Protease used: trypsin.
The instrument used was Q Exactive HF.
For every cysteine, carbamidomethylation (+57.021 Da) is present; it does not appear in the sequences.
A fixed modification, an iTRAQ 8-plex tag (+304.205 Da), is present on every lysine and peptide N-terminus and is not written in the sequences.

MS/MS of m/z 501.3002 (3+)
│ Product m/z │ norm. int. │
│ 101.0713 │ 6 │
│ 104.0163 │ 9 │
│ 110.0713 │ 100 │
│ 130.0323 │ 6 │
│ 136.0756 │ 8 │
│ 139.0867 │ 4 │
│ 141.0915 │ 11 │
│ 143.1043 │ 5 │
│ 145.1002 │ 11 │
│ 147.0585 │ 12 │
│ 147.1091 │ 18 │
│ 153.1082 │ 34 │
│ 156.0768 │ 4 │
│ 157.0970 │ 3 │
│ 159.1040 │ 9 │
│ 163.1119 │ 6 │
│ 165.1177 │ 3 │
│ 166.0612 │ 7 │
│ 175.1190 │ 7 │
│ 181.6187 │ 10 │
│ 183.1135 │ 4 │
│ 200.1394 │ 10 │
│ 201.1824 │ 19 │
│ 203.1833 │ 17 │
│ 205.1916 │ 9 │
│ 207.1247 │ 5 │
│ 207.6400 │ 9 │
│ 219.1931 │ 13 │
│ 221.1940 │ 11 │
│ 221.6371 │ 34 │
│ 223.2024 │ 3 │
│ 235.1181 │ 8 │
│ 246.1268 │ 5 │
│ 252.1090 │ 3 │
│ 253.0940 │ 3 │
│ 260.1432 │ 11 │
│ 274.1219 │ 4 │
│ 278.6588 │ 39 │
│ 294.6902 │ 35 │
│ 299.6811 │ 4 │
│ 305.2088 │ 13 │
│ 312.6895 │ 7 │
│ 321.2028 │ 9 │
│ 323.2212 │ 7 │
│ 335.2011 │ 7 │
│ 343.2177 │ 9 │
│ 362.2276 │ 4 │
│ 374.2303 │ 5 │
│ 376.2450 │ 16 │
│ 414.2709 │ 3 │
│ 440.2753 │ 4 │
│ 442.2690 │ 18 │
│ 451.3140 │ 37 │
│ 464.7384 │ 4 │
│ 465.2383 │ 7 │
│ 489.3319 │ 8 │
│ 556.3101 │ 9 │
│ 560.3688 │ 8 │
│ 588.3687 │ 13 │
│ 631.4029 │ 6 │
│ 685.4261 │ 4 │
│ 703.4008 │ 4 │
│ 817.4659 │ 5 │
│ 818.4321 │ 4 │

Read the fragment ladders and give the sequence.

A neutral mass of 1500.879 Da follows from the precursor at m/z 501.3002 with charge 3+.

y ladder, starting at 19.018 for water plus a proton, read from the C-terminus:
y1 451.3140: +432.2962 = K(+304.21)
y2 588.3687: +137.0547 = H
y3 685.4261: +97.0574 = P
Spacing between the final y ion and MH+: 816.46 = an unassigned stretch

The b series goes from the N-terminus, and its starting value is a proton (1.007):
b1 376.2450: +375.2377 = A with the terminal +304.21
b2 489.3319: +113.0869 = L/I
b3 560.3688: +71.0369 = A
b4 631.4029: +71.0341 = A
b ion 817.4659: +186.0630 = a gap, perhaps W, or A + D, or E + G
Spacing between the final b ion and MH+ minus water: 666.41 = an unassigned stretch

So far the sequence reads ALAA[186.0630]PHK, with masses in place of the unread parts. I and L are not distinguished.

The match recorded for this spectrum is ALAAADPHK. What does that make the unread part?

186.0630 = AD (calculated 186.064)
Peptide mass: 1500.887 Da (calculated).

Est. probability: 99%
Peak annotations: y(1) 451.3140, y(2) 588.3687, y(2)++ 294.6902, y(3) 685.4261, y(3)++ 343.2177, b(1) 376.2450, b(2) 489.3319, b(3) 560.3688, b(4) 631.4029, b(6) 817.4659, imm(H) 110.0713, tag ion 305.2088